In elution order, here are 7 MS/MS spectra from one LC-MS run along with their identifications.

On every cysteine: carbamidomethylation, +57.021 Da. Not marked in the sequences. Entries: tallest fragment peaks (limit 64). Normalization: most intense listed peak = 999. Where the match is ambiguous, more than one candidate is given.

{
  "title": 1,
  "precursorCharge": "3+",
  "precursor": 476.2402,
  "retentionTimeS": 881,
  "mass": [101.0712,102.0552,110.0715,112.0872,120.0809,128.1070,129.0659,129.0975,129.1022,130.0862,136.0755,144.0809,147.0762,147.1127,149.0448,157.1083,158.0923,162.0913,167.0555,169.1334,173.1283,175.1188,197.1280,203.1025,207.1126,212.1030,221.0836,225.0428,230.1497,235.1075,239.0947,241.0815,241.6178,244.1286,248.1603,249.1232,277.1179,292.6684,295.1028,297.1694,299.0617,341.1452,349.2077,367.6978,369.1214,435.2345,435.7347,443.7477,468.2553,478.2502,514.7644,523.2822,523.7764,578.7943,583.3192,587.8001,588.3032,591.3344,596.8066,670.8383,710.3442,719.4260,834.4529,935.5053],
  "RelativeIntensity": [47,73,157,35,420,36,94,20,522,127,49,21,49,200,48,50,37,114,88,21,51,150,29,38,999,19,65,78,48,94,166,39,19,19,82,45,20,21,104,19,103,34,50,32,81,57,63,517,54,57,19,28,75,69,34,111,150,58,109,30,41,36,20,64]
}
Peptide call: SFEQTDKIETTK - 99%
Fragment annotation: 147.1127: y1; 248.1603: y2; 349.2077: y3; 478.2502: y4; 591.3344: y5; 719.4260: y6; 834.4529: y7; 935.5053: y8; 468.2553: y8^2; 596.8066: y10^2; 235.1075: b2; 129.1022: y1-H2O; 130.0862: y1-NH3; 230.1497: y2-H2O; 523.2822: y9-H2O^2; 523.7764: y9-NH3^2; 587.8001: y10-H2O^2; 207.1126: a2; 203.1025: int(TT); 244.1286: int(DK); 249.1232: int(FE-CO); 277.1179: int(FE); 101.0712: imm Q; 102.0552: imm E; 120.0809: imm F; 588.3032: y10-H2O^2 M+1

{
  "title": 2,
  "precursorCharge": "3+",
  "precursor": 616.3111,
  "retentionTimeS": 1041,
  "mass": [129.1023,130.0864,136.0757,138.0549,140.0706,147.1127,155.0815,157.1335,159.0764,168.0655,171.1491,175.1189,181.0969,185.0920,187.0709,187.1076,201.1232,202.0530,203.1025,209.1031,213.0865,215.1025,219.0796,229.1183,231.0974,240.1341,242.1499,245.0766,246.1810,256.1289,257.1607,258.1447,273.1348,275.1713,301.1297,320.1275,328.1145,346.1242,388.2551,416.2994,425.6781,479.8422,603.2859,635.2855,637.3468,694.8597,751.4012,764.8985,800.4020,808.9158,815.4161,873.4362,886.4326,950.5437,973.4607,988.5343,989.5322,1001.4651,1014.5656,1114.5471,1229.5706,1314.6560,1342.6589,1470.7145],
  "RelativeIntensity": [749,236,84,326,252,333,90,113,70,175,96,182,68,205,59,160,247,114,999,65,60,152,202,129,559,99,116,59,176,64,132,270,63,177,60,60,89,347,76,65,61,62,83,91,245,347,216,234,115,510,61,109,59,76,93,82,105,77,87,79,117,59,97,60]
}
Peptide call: TEDIDTVSRGEQQIQK - 99%
Fragment annotation: 147.1127: y1; 275.1713: y2; 388.2551: y3; 637.3468: y11^2; 694.8597: y12^2; 751.4012: y13^2; 808.9158: y14^2; 873.4362: y15^2; 231.0974: b2; 346.1242: b3; 129.1023: y1-H2O; 130.0864: y1-NH3; 257.1607: y2-H2O; 258.1447: y2-NH3; 800.4020: y14-NH3^2; 213.0865: b2-H2O; 328.1145: b3-H2O; 203.1025: a2; 159.0764: int(GE-CO); 187.0709: int(GE); 187.1076: int(VS); 201.1232: int(TV); 229.1183: int(DI); 242.1499: int(QI); 245.0766: int(ED)

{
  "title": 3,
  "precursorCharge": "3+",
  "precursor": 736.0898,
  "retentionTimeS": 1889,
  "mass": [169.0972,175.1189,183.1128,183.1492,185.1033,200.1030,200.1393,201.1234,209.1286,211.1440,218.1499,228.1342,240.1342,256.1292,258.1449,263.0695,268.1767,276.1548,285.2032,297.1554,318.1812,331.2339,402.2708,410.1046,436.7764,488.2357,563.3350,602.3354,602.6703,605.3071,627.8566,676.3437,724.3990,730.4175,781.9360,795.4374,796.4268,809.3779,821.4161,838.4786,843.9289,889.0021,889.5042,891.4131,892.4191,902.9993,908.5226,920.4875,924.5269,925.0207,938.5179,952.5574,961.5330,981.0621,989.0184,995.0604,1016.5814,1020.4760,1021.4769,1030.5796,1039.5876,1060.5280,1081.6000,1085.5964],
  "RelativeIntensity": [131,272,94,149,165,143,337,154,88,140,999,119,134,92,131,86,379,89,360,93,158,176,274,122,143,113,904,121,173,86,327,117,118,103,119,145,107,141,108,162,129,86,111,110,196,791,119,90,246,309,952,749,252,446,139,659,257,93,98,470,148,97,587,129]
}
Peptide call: KRPLLQTDEPREVLEALAK - 99%
Fragment annotation: 218.1499: y2; 331.2339: y3; 402.2708: y4; 563.3350: y10^2; 627.8566: y11^2; 961.5330: y17^2; 1039.5876: y18^2; 285.2032: b2; 952.5574: b8; 1081.6000: b9; 781.9360: b13^2; 838.4786: b14^2; 902.9993: b15^2; 938.5179: b16^2; 995.0604: b17^2; 1030.5796: b18^2; 200.1393: y2-H2O; 201.1234: y2-NH3; 268.1767: b2-NH3; 730.4175: prec-NH3^3; 183.1492: int(PL-CO); 211.1440: int(PL); 724.3990: int(PREVLE)

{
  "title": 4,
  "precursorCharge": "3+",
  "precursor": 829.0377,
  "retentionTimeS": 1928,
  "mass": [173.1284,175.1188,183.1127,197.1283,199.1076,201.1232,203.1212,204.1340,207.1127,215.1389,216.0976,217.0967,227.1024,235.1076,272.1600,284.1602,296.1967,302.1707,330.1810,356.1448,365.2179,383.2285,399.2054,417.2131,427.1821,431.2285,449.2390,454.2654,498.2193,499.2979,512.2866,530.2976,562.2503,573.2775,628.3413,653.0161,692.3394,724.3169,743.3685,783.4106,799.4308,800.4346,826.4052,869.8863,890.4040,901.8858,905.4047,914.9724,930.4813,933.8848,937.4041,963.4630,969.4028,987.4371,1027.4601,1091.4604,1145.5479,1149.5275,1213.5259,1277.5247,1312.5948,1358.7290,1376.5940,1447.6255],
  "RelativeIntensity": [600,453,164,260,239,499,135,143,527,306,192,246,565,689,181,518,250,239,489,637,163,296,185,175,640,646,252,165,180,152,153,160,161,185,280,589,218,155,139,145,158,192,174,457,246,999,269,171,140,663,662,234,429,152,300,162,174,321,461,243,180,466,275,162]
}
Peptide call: FSITVAPEEAYGEHM(ox)DEM(ox)IQR - 90%
Fragment annotation: 175.1188: y1; 692.3394: y5; 1091.4604: y8; 1277.5247: y10; 933.8848: y15^2; 969.4028: y16^2; 235.1076: b2; 449.2390: b4; 499.2979: y4-CH4SO; 628.3413: y5-CH4SO; 743.3685: y6-CH4SO; 890.4040: y7-CH4SO; 1027.4601: y8-CH4SO; 1213.5259: y10-CH4SO; 1376.5940: y11-CH4SO; 1447.6255: y12-CH4SO; 901.8858: y15-CH4SO^2; 937.4041: y16-CH4SO^2; 217.0967: b2-H2O; 330.1810: b3-H2O; 431.2285: b4-H2O; 530.2976: b5-H2O; 207.1127: a2; 272.1600: int(TVA); 284.1602: int(SIT-H2O); 302.1707: int(SIT); 356.1448: int(PEE); 427.1821: int(APEE)

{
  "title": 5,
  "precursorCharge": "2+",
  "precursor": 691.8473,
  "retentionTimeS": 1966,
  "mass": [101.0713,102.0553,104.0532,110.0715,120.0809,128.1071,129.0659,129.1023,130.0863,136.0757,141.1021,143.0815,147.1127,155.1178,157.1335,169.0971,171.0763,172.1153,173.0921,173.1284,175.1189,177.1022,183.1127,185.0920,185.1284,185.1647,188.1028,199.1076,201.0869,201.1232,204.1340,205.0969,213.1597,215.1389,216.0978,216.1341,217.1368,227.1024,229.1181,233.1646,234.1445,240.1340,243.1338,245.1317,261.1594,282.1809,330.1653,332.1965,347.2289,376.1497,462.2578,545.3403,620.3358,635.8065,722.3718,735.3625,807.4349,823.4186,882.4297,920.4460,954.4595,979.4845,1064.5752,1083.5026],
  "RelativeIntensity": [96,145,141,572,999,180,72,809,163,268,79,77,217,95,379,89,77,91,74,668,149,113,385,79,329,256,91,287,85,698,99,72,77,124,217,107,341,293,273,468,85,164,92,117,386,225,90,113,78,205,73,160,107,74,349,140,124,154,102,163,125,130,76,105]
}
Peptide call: VTVEMTPYDLSK - 99%
Fragment annotation: 147.1127: y1; 234.1445: y2; 347.2289: y3; 462.2578: y4; 722.3718: y6; 823.4186: y7; 954.4595: y8; 1083.5026: y9; 201.1232: b2; 129.1023: y1-H2O; 130.0863: y1-NH3; 216.1341: y2-H2O; 183.1127: b2-H2O; 282.1809: b3-H2O; 173.1284: a2; 330.1653: int(TVE); 376.1497: int(PYD); 102.0553: imm E; 104.0532: imm M; 136.0757: imm Y

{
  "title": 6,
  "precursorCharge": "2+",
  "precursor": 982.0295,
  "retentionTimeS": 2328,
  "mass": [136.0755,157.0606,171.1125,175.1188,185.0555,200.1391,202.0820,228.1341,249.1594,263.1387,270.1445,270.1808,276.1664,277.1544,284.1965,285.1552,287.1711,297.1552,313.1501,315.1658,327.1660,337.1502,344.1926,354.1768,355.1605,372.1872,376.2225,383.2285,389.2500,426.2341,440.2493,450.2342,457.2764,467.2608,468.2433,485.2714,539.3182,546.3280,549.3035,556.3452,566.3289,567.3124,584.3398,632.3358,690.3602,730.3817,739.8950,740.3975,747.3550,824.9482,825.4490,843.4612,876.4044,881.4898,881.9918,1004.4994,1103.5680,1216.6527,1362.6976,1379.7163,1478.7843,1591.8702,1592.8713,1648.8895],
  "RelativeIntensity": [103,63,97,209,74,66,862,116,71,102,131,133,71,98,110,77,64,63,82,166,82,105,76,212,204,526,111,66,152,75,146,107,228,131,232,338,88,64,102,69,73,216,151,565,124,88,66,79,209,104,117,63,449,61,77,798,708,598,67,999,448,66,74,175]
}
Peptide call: SNIGLVYLVKEDNELTR - 99%
Fragment annotation: 175.1188: y1; 276.1664: y2; 389.2500: y3; 632.3358: y5; 747.3550: y6; 876.4044: y7; 1004.4994: y8; 1103.5680: y9; 1216.6527: y10; 1379.7163: y11; 690.3602: y11^2; 1478.7843: y12; 739.8950: y12^2; 1591.8702: y13; 1648.8895: y14; 824.9482: y14^2; 881.4898: y15^2; 202.0820: b2; 315.1658: b3; 372.1872: b4; 485.2714: b5; 584.3398: b6; 1362.6976: y11-NH3; 185.0555: b2-NH3; 297.1552: b3-H2O; 354.1768: b4-H2O; 355.1605: b4-NH3; 467.2608: b5-H2O; 468.2433: b5-NH3; 566.3289: b6-H2O; 567.3124: b6-NH3; 730.3817: b7-NH3; 843.4612: b8-NH3; 287.1711: a3; 344.1926: a4; 457.2764: a5; 556.3452: a6; 171.1125: int(IG); 200.1391: int(NI-CO); 228.1341: int(NI); 249.1594: int(YL-CO); 263.1387: int(VY); 270.1808: int(GLV); 277.1544: int(YL); 284.1965: int(IGL); 285.1552: int(NIG); 376.2225: int(LVY); 136.0755: imm Y; 740.3975: y12^2 M+1; 825.4490: y14^2 M+1; 881.9918: y15^2 M+1; 1592.8713: y13 M+1

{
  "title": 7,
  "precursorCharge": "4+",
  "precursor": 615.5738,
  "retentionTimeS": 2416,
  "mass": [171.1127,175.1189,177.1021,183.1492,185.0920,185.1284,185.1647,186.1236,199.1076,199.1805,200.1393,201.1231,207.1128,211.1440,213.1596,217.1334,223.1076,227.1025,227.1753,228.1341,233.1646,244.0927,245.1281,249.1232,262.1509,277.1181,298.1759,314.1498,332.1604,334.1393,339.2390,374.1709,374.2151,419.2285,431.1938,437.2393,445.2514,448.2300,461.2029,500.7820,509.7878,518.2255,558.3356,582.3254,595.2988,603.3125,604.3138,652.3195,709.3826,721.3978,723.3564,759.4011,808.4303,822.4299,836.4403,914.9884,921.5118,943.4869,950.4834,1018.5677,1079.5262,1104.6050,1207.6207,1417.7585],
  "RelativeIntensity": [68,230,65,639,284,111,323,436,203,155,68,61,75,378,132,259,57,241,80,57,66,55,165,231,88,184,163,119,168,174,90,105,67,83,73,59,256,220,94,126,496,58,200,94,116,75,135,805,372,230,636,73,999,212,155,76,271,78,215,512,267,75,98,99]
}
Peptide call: SPFEGIGKPEPLKENLAGFWSR - 99%
Fragment annotation: 175.1189: y1; 262.1509: y2; 448.2300: y3; 595.2988: y4; 652.3195: y5; 723.3564: y6; 836.4403: y7; 950.4834: y8; 1079.5262: y9; 1207.6207: y10; 604.3138: y10^2; 1417.7585: y12; 709.3826: y12^2; 822.4299: y14^2; 914.9884: y16^2; 185.0920: b2; 332.1604: b3; 461.2029: b4; 518.2255: b5; 314.1498: b3-H2O; 228.1341: int(GIG); 334.1393: int(FEG); 339.2390: int(PLK); 374.1709: int(PFE); 431.1938: int(PFEG); 437.2393: int(PEPL); 582.3254: int(PLKEN)
Probably co-isolated: VLPLSYLAQAR (2+), giving 213.1596: b2; 374.2151: y3; 445.2514: y4; 558.3356: y5; 721.3978: y6; 808.4303: y7; 921.5118: y8; 1018.5677: y9

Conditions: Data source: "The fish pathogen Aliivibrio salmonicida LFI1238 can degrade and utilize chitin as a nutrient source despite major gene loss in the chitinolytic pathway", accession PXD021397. Sample from Aliivibrio salmonicida LFI1238. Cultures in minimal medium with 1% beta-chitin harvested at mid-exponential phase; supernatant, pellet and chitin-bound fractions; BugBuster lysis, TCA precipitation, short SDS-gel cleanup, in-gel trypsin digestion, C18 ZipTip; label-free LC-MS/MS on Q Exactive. Conditions of this sample: strain: LFI1238; medium: minimal medium with 1% beta-chitin as sole carbon source; time: mid-exponential phase. The peptides come from proteins digested with trypsin. Mass spectrometer Q Exactive, fragmentation HCD.